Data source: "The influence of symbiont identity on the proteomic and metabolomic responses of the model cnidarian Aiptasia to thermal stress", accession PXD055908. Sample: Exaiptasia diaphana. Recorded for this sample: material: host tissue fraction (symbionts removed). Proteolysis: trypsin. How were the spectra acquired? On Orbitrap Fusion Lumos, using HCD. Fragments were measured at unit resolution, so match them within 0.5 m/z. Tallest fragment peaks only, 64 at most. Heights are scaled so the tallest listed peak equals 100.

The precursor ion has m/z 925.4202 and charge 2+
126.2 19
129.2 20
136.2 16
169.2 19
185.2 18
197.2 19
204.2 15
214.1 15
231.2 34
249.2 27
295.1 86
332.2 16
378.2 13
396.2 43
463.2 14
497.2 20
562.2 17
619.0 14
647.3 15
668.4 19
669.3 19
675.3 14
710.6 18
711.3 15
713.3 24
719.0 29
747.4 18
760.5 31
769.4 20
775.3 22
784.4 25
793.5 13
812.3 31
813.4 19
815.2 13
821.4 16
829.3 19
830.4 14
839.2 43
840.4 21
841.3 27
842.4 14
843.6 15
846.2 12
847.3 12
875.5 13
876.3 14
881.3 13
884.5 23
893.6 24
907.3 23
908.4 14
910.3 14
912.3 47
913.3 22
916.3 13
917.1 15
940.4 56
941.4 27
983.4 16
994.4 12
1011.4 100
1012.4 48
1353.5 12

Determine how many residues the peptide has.
17 amino acid residues.

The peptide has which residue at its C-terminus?
Glutamate (E).

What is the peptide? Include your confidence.
VPYSDIHQAPSSATTM[Oxidation]E, probability 99%

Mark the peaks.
{"136.2": "immonium Y", "169.2": "a2", "197.2": "b2", "295.1": "y2", "332.2": "a3", "378.2": "y3-H2O", "396.2": "y3", "497.2": "y4", "562.2": "b5", "647.3": "a6", "675.3": "b6", "784.4": "a7", "812.3": "b7", "813.4": "b7 isotope", "821.4": "y8-H2O", "839.2": "y8", "840.4": "y8 isotope", "910.3": "y9", "916.3": "p-H2O++", "940.4": "b8", "941.4": "b8 isotope", "994.4": "b9-NH3", "1011.4": "b9", "1012.4": "b9 isotope", "1353.5": "b13"}

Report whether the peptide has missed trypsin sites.
None.